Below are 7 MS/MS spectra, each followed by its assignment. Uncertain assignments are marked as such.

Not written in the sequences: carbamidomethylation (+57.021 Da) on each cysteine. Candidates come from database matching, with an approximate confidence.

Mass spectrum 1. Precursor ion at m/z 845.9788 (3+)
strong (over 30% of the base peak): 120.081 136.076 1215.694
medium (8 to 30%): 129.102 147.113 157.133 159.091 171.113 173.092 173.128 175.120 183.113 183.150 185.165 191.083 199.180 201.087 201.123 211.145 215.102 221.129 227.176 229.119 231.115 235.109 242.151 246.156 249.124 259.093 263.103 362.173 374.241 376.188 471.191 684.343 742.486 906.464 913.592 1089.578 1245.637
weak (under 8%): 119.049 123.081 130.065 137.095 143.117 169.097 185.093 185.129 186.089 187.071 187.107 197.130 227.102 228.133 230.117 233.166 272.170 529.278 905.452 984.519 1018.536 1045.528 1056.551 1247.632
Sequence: unidentified
Observed mass: 2534.915 Da

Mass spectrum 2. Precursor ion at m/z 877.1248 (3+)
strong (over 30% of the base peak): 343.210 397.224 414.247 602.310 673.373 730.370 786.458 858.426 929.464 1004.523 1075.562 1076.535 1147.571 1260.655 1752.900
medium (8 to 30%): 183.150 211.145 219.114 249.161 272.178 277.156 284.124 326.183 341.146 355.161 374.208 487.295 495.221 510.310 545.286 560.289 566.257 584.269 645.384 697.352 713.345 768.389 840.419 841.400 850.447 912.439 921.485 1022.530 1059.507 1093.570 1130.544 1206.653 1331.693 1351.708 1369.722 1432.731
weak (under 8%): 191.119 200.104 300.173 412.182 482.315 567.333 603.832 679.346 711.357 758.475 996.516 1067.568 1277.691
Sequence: unidentified
Observed mass: 2628.353 Da

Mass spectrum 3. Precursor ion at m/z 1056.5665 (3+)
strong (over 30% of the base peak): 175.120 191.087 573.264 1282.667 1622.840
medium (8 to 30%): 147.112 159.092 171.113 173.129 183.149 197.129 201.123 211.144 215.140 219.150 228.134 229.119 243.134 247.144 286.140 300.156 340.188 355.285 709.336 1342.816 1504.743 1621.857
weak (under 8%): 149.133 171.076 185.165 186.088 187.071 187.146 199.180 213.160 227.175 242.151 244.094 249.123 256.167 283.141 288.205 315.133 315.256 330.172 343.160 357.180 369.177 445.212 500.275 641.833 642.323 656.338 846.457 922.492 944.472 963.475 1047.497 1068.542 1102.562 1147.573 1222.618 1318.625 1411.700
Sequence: no reliable match
Observed mass: 3166.678 Da

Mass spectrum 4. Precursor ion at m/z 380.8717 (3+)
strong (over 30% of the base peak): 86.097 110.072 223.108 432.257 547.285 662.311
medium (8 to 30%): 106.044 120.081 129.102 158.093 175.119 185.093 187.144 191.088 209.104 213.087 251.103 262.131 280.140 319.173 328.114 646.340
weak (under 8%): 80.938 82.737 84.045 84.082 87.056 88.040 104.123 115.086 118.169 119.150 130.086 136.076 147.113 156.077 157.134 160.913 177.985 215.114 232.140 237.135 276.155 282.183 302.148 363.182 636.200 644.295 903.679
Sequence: none found
Observed mass: 1139.593 Da

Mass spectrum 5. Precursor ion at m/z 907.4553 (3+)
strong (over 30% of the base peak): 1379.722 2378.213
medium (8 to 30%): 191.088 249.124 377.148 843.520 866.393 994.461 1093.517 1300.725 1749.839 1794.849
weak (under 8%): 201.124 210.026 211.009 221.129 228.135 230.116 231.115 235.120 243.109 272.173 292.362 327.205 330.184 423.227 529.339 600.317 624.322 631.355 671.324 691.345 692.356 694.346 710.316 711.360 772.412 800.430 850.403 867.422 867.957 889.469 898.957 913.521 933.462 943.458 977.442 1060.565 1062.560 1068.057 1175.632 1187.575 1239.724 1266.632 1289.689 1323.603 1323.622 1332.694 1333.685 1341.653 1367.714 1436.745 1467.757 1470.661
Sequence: no reliable match
Observed mass: 2719.344 Da

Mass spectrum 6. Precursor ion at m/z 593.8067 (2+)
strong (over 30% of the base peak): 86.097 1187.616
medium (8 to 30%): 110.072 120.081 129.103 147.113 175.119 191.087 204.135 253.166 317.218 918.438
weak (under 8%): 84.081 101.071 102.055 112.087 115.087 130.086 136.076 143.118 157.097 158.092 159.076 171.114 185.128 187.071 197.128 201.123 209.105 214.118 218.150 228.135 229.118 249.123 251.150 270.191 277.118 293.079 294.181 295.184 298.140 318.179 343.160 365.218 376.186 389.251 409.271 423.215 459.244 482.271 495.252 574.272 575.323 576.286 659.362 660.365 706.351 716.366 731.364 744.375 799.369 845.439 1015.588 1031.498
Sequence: LNDIADNINGK (prob. 75%); something else (prob. 25%)
Observed mass: 1185.599 Da
Annotation: imm(K-NH3) at 84.081, imm(L/I) at 86.097, y1-H2O at 129.103, y1-NH3 at 130.086, y1 at 147.113, y2 at 204.135, b2 at 228.135, y3 at 318.179, b3 at 343.160, y7 at 731.364

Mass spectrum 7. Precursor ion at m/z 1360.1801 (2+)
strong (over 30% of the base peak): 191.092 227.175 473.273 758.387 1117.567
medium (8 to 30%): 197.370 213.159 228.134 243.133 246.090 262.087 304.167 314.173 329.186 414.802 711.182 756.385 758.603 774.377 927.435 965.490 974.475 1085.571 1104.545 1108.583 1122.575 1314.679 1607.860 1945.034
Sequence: no confident match
Observed mass: 2718.346 Da

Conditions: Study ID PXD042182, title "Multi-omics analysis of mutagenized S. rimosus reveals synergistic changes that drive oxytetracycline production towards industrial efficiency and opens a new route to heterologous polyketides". Organism of origin: Streptomyces rimosus subsp. rimosus. Digestion enzyme: trypsin. The measurements were made on Q Exactive HF. Where isotope peaks gave a fragment's charge, it was converted to its singly charged m/z.